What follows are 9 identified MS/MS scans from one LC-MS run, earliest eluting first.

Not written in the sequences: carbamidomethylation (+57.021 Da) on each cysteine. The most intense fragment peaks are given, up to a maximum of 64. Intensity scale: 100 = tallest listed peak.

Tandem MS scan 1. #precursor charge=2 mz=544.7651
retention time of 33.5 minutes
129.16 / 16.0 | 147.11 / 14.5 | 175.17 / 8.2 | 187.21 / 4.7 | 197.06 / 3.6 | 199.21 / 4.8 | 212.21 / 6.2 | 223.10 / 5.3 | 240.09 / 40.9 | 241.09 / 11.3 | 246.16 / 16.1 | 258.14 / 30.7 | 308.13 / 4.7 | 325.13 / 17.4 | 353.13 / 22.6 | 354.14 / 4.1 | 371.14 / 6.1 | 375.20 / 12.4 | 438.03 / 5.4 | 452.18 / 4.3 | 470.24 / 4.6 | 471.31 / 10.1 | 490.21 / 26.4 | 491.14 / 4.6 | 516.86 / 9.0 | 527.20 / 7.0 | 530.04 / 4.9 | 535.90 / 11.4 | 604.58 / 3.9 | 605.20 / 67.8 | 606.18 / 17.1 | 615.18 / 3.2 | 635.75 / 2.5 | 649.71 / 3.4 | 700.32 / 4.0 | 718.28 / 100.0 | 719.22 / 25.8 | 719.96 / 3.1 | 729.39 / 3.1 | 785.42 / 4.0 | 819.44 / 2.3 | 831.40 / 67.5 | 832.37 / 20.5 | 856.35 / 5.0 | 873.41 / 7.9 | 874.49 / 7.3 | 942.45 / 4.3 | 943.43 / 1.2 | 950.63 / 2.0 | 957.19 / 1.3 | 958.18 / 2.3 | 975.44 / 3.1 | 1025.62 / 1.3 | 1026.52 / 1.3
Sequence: EQILDDEAR
Estimated confidence: high, 99%
Matched intensity: 73%
Bond coverage: 7 of 8
Source protein: Mannosyl-oligosaccharide glucosidase isoform X1 (mogs, A0AC58JCS0)
Organism: Danio rerio
Fragment ions:
- 718.28: y6+
- 605.20: y5+
- 831.40: y7+
- 240.09: b2-H2O+
- 258.14: b2+
- 490.21: y4+
- 719.22: y6+ isotope
- 353.13: b3-H2O+
- 832.37: y7+ isotope
- 606.18: y5+ isotope
- 246.16: y2+
- 375.20: y3+
- 535.90: precursor-H2O++
- 471.31: y8-H2O++
- 175.17: y1+
- 371.14: b3+
- 491.14: y4+ isotope
- 942.45: y8-NH3+
- 700.32: y6-H2O+
- 943.43: y8-NH3+ isotope

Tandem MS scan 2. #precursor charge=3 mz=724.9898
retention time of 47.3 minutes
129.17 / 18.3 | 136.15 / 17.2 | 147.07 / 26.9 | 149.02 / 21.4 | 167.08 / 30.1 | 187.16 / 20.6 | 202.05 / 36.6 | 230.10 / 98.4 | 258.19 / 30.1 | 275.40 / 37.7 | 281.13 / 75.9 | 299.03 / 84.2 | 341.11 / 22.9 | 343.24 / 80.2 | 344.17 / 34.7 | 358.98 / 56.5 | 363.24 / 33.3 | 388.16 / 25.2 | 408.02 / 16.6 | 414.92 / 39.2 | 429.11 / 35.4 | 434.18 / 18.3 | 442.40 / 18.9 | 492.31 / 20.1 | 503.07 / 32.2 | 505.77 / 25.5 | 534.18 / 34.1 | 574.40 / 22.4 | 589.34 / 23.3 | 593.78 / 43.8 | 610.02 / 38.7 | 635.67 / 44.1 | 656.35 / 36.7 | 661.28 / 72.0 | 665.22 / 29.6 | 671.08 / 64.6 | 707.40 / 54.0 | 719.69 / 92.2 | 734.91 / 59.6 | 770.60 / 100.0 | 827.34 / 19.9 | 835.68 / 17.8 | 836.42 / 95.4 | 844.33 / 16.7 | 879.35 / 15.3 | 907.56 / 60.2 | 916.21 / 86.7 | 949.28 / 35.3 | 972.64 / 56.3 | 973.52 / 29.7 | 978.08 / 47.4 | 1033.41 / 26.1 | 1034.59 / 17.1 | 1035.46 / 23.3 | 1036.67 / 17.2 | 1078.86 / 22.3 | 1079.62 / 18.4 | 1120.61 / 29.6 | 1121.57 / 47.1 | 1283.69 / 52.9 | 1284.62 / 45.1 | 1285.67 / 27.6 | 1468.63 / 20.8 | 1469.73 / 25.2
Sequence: NDLCMAGQYSEQDGESLKK
Estimated confidence: high, 99%
Matched intensity: 33%
Bond coverage: 9 of 18
Source protein: Sodium/potassium-transporting ATPase subunit beta (atp1b3a, Q8QHI1)
Organism: Danio rerio
Fragment ions:
- 770.60: y14++
- 230.10: b2+
- 916.21: y16++
- 343.24: b3+
- 734.91: y13++
- 972.64: y17++
- 1283.69: y11+
- 1284.62: y11+ isotope
- 635.67: b11++
- 275.40: y2+
- 202.05: a2+
- 1120.61: y10+
- 147.07: y1+
- 1035.46: b9-H2O+
- 1468.63: y13+
- 129.17: y1-H2O+
- 136.15: imm(Y)

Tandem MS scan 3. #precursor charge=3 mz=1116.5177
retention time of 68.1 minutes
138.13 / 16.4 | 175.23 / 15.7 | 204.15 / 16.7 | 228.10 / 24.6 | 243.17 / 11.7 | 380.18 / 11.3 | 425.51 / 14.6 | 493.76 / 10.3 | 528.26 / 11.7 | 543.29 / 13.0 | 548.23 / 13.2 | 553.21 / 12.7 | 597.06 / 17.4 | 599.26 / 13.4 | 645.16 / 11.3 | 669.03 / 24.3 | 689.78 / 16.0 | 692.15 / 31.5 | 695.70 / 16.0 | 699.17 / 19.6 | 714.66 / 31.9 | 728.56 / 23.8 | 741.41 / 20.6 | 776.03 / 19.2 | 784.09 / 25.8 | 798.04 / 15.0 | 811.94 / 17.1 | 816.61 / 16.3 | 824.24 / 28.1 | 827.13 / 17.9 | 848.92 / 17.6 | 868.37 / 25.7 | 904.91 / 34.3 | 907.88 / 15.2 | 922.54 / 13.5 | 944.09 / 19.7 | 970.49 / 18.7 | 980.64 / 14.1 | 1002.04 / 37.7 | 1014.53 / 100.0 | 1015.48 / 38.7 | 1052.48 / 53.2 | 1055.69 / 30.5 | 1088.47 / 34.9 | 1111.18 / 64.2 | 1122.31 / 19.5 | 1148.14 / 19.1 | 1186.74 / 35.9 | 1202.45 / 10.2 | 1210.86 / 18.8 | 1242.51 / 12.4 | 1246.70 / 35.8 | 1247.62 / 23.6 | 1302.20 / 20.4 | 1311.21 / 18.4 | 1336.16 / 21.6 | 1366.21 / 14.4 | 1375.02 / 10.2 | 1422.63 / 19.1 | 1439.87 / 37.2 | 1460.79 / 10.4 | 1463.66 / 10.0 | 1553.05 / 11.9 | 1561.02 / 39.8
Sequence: GAVIEEEQASDTDTKDTENQGDPASLALAESR
Estimated confidence: fairly high, 90%
Matched intensity: 29%
Bond coverage: 9 of 31
Source protein: alpha-1,2-Mannosidase (man1b1b, A5WWD5)
Organism: Danio rerio
Fragment ions:
- 1014.53: y10+ or b10+
- 1561.02: y29++
- 1002.04: y19++
- 1439.87: y27++
- 1186.74: y12+
- 1246.70: y24++
- 228.10: b3+
- 728.56: b7+
- 741.41: y7-H2O+
- 175.23: y1+
- 1366.21: y26-H2O++
- 599.26: b6+
- 380.18: y7++
- 1375.02: y26++

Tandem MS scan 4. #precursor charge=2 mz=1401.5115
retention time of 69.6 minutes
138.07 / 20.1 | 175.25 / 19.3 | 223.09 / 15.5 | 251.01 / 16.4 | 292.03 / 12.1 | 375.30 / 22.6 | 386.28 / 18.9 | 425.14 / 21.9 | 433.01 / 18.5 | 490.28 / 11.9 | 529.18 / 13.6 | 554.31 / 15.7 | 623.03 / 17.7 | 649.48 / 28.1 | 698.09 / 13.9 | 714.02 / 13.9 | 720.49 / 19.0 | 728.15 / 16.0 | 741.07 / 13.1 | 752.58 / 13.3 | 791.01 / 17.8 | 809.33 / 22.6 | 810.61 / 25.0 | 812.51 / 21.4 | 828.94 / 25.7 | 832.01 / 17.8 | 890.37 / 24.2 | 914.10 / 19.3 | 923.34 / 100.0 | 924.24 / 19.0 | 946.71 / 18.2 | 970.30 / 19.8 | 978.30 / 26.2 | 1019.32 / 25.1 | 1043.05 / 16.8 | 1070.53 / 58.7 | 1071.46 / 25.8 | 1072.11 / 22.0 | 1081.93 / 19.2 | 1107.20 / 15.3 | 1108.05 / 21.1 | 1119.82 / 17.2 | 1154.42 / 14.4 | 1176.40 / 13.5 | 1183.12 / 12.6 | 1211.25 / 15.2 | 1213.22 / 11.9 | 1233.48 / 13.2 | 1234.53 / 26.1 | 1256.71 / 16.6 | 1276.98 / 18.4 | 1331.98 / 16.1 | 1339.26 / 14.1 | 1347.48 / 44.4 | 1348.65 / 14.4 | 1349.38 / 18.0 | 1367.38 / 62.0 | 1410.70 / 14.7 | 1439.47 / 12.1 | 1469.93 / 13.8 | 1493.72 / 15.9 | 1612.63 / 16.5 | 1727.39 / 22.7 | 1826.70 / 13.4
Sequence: SYECSSDCSDTYNYFNCCNSIR
Estimated confidence: high, 99%
Matched intensity: 31%
Bond coverage: 10 of 21
Source protein: Crystallin, gamma MX,-like 2 (crygmxl2, Q4VBU2)
Organism: Danio rerio
Fragment ions:
- 923.34: y7+
- 1070.53: y8+
- 1347.48: y10+
- 649.48: y5+
- 1071.46: y8+ isotope
- 375.30: y3+
- 809.33: y6+
- 175.25: y1+
- 924.24: y7+ isotope
- 251.01: b2+
- 223.09: a2+
- 1348.65: y10+ isotope
- 714.02: b6+
- 1233.48: y9+

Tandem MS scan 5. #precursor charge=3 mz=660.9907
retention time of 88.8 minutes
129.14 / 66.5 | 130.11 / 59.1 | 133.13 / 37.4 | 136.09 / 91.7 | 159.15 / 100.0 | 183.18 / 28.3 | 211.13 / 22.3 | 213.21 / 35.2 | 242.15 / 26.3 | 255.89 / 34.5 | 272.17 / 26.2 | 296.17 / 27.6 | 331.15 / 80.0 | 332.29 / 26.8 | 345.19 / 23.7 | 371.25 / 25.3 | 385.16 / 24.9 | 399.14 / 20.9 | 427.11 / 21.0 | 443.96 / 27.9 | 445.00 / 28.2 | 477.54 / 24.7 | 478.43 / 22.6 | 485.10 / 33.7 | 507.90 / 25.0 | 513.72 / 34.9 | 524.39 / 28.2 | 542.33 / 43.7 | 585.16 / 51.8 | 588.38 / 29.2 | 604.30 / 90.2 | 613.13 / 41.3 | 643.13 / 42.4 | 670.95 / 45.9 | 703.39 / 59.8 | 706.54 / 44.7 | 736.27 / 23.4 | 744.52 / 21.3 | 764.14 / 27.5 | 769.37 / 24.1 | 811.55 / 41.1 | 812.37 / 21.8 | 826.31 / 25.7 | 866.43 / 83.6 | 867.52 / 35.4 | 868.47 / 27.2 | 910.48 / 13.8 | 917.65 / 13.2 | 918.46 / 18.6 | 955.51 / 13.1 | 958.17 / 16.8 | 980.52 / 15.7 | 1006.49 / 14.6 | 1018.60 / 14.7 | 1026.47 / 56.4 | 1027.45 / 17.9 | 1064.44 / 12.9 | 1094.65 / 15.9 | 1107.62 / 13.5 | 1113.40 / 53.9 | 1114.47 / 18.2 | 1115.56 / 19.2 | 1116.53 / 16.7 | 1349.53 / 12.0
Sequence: LKEVDPWSCYVCLPSK
Estimated confidence: high, 99%
Matched intensity: 46%
Bond coverage: 10 of 15
Source protein: DNA (Cytosine-5-)-methyltransferase 3 beta, duplicate a isoform X1 (dnmt3ba, A0AC58G664)
Organism: Danio rerio
Fragment ions:
- 159.15: imm(W)
- 136.09: imm(Y)
- 604.30: y5+
- 866.43: y7+
- 331.15: y3+
- 129.14: y1-H2O+
- 703.39: y6+
- 1026.47: y8+
- 1113.40: y9+
- 585.16: b5+
- 867.52: y7+ isotope
- 513.72: y8++
- 242.15: b2+
- 826.31: b13++
- 371.25: b3+
- 769.37: b12++
- 1115.56: b9+
- 1114.47: y9+ isotope
- 1027.45: y8+ isotope
- 1116.53: b9+ isotope
- 955.51: b8+

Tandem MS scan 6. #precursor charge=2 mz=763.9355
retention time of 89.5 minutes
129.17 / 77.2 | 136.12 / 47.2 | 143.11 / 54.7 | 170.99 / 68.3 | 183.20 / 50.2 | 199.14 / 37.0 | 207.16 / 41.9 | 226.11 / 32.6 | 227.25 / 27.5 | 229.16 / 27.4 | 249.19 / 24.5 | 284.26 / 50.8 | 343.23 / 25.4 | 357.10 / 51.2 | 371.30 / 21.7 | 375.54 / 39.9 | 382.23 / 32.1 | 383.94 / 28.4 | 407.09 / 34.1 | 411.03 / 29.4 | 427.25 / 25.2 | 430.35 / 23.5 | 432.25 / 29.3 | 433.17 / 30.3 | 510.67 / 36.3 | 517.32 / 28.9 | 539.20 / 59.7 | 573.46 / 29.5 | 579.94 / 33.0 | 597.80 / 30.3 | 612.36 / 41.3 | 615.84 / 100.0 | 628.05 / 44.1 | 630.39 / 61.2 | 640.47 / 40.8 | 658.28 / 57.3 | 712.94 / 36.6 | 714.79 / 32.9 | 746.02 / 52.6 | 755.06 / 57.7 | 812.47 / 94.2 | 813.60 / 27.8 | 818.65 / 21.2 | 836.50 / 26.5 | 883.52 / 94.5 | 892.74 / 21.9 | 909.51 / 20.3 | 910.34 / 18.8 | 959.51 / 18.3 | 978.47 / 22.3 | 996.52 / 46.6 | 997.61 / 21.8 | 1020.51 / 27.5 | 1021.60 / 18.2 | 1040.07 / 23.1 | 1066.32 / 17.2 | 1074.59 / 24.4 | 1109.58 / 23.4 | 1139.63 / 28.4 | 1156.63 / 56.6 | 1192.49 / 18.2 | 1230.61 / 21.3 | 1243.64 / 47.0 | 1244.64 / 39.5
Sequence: AVLSCIAPSAVTLPK
Estimated confidence: high, 99%
Matched intensity: 38%
Bond coverage: 7 of 14
Source protein: Condensin complex subunit 3 isoform X1 (ncapg, A0AC58IZN7)
Organism: Danio rerio
Fragment ions:
- 883.52: y9+
- 812.47: y8+
- 129.17: y1-H2O+
- 170.99: b2+
- 755.06: precursor-H2O++
- 1156.63: y11+
- 143.11: a2+
- 357.10: y3+
- 284.26: b3+
- 1243.64: y12+
- 996.52: y10+
- 1244.64: y12+ isotope
- 407.09: y8++
- 226.11: y2-H2O+
- 1139.63: y11-NH3+
- 813.60: y8+ isotope
- 343.23: a4+
- 997.61: y10+ isotope
- 371.30: b4+

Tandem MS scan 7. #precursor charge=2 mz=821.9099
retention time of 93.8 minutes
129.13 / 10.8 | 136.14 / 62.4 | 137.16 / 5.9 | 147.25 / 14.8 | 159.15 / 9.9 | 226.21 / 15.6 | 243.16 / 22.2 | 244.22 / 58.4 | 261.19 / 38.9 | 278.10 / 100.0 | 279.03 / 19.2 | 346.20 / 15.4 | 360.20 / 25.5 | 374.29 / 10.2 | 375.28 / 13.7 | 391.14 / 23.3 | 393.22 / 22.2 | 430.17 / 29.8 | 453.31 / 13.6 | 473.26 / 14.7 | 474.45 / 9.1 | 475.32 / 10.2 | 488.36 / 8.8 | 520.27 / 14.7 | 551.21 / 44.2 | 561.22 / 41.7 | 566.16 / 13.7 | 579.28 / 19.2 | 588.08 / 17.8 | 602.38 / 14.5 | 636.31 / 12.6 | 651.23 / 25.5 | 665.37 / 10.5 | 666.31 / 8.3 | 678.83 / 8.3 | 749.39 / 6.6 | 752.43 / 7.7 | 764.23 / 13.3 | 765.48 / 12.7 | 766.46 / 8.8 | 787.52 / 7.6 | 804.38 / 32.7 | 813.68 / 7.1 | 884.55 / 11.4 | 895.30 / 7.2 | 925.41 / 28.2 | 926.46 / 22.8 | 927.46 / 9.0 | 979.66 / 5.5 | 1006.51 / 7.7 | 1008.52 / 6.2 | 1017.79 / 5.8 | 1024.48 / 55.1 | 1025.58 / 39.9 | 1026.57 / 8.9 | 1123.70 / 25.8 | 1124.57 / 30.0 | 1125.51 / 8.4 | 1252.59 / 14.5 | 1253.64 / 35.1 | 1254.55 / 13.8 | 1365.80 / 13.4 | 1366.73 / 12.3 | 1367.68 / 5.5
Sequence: YNIEVVCEYIVNK
Estimated confidence: high, 99%
Matched intensity: 39%
Bond coverage: 9 of 12
Source protein: Eukaryotic translation initiation factor 2 subunit 3 (eif2s3, F1QGW6)
Organism: Danio rerio
Fragment ions:
- 278.10: b2+
- 1024.48: y8+
- 1025.58: y8+ isotope
- 261.19: y2+
- 925.41: y7+
- 1123.70: y9+
- 360.20: y3+
- 391.14: b3+
- 243.16: y2-H2O+
- 473.26: y4+
- 520.27: b4+
- 1252.59: y10+
- 602.38: b5-NH3+
- 1365.80: y11+
- 636.31: y5+
- 1366.73: y11+ isotope
- 129.13: y1-H2O+
- 374.29: b3-NH3+ or y6-H2O++
- 1006.51: y8-H2O+

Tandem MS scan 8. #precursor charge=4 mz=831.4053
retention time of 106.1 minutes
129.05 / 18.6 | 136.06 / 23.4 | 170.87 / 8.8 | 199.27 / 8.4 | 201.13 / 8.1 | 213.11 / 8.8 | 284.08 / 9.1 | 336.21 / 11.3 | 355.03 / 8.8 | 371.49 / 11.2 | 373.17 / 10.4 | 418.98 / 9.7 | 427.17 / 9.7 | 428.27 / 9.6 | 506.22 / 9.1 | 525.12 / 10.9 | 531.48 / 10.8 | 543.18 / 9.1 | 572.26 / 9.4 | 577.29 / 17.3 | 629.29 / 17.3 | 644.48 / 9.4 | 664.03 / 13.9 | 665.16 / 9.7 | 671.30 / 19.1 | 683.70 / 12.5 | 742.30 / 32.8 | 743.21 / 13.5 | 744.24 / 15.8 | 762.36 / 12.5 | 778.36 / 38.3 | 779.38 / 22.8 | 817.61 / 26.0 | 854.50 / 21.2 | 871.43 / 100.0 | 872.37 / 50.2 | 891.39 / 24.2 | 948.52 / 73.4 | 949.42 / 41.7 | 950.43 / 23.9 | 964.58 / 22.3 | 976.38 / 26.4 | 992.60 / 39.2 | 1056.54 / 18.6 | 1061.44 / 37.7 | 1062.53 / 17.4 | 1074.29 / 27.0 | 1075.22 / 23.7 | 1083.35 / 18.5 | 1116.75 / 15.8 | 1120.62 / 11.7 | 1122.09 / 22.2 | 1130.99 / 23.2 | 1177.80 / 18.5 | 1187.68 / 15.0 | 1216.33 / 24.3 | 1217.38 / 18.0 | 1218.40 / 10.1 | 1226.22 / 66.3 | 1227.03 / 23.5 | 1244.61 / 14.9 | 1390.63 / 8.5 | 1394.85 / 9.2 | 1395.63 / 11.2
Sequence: QREEQAEPDGTEVADKIAYLMGLNSADMLK
Estimated confidence: fairly high, 90%
Matched intensity: 40%
Bond coverage: 10 of 29
Fragment ions:
- 871.43: b7+
- 948.52: y9+
- 872.37: b7+ isotope
- 949.42: y9+ isotope
- 778.36: y7+
- 742.30: b6+
- 891.39: y8+
- 136.06: imm(Y)
- 779.38: y7+ isotope
- 671.30: b5+
- 129.05: y1-H2O+
- 577.29: y5+
- 743.21: b6+ isotope
- 1120.62: y21++
- 336.21: b5++
- 373.17: y3-H2O+
- 506.22: y4+
- 543.18: b4+
- 1390.63: y26++

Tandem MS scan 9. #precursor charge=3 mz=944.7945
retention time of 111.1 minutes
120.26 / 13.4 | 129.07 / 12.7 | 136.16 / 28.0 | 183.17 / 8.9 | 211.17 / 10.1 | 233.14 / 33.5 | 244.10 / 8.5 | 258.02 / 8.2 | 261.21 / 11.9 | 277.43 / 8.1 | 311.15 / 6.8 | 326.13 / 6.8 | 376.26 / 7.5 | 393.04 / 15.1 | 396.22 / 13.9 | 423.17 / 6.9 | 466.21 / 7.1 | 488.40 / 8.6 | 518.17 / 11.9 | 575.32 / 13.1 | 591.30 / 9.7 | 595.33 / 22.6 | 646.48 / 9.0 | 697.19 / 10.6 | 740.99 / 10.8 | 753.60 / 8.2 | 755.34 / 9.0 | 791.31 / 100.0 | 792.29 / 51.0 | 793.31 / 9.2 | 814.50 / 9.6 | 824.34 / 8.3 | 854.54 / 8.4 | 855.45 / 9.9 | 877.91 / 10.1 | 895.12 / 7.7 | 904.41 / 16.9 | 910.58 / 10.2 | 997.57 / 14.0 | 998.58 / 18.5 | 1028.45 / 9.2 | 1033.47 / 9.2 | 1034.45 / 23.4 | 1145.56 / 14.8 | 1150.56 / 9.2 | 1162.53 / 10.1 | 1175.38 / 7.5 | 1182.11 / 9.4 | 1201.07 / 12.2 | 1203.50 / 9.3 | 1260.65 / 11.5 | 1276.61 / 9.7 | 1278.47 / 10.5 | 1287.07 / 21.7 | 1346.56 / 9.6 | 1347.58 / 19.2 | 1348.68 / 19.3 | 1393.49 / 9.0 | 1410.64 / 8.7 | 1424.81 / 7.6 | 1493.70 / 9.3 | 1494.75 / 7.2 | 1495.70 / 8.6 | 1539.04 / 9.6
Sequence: FLPIKPCFYQDFNEEIPVEYQR
Estimated confidence: fairly high, 90%
Matched intensity: 40%
Bond coverage: 8 of 21
Source protein: Secretory carrier membrane protein 2, like isoform X1 (scamp2l, A0AC58FXM7)
Organism: Danio rerio
Fragment ions:
- 791.31: y6+
- 792.29: y6+ isotope
- 233.14: a2+
- 136.16: imm(Y)
- 595.33: y4+
- 1287.07: y20++
- 904.41: y7+
- 1145.56: y9-NH3+
- 396.22: y6++
- 261.21: b2+
- 1162.53: y9+
- 1276.61: y10+
- 1033.47: y8+
- 466.21: y3+

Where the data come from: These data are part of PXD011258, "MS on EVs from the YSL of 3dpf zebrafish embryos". The sample analysed here came from Danio rerio. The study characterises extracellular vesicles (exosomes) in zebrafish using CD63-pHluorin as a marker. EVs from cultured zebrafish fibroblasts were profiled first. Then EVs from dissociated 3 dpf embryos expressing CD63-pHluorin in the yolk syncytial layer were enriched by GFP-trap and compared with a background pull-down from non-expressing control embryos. Embryos dissociated with collagenase I; exosomes isolated from supernatant by ultracentrifugation; GFP-trap enrichment; nanoLC C18 100 min gradient on Orbitrap Fusion, HCD with ion trap MS2. The sample: material: extracellular vesicles. Proteolysis was carried out with trypsin. Run on LTQ Orbitrap, fragmented with HCD. Low-resolution MS/MS; allow 0.5 m/z on fragment masses.